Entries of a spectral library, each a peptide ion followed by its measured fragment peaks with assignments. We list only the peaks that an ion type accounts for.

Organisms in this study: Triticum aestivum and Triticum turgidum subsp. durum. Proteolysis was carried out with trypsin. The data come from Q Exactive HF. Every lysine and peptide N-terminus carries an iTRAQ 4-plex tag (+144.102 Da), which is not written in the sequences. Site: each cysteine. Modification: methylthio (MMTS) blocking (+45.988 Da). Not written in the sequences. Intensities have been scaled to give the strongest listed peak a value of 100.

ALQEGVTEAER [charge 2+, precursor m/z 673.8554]
145.1088 63 intact tag
158.0916 29 y1-NH3
175.1182 100 y1
188.1519 34 a1
216.1454 51 b1
329.2300 52 b2
375.1964 32 y3
761.3758 46 y7
1131.5520 94 y10
Certainty: firm

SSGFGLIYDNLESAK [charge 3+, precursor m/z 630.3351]
102.0552 14 E immonium
120.0806 14 F immonium
136.0753 60 Y immonium
145.1095 33 intact tag
232.1419 12 b1
291.2143 100 y1
362.2536 14 y2
449.2837 33 y3
560.3123 12 y4-H2O
578.3244 28 y4
580.2803 42 b5
693.3676 77 b6
806.4535 48 b7
1084.5381 14 b9
Certainty: firm